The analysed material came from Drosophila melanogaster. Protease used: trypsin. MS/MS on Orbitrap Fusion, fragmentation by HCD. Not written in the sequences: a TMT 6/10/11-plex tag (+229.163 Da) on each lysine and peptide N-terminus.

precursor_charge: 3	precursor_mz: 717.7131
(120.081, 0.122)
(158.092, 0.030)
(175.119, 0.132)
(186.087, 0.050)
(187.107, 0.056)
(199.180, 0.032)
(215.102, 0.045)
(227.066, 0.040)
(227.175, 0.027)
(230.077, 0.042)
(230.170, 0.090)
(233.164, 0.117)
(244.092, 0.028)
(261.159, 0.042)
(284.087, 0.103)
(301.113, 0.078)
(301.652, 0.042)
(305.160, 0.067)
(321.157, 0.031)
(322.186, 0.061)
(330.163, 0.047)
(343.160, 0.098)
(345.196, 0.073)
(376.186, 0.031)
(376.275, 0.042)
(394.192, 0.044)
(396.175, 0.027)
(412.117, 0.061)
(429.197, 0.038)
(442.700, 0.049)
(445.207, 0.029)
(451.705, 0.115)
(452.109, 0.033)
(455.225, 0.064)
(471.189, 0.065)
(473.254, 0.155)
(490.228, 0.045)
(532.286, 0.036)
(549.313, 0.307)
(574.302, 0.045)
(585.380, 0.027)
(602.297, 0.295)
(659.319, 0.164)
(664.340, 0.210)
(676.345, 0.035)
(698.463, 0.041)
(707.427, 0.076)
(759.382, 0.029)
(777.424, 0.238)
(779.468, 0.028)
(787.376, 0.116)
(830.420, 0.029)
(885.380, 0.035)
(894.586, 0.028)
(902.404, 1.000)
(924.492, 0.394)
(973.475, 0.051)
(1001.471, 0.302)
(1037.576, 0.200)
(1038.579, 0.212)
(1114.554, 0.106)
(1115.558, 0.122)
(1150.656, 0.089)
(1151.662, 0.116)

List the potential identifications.
DQEGQDVLLFIDNIFR
Match confidence: 99%

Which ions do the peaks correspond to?
- 120.081: imm F
- 158.092: y1-NH3+
- 175.119: y1+
- 186.087: int GQ
- 187.107: int DV-CO
- 199.180: int LL-CO
- 215.102: int DV
- 227.175: int LL
- 230.077: int DN
- 230.170: cleaved tag
- 233.164: int LF-CO
- 244.092: int QD
- 261.159: int LF
- 301.113: int GQD
- 305.160: y2-NH3+
- 322.186: y2+
- 343.160: int QDV
- 345.196: b1+
- 376.186: int FID
- 473.254: b2+
- 490.228: int FIDN
- 532.286: y4-NH3+
- 549.313: y4+
- 574.302: a3+
- 602.297: b3+
- 659.319: b4+
- 664.340: y5+
- 759.382: a5+
- 777.424: y6+
- 787.376: b5+
- 885.380: b6-NH3+
- 902.404: b6+
- 924.492: y7+
- 973.475: a7+
- 1001.471: b7+
- 1037.576: y8+
- 1038.579: y8+ isotope
- 1114.554: b8+
- 1115.558: b8+ isotope
- 1150.656: y9+
- 1151.662: y9+ isotope

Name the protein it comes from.
ATP synthase subunit beta, mitochondrial (ATPsynbeta, Q05825), residues 272 to 287; number of other genes with the same peptide: 1.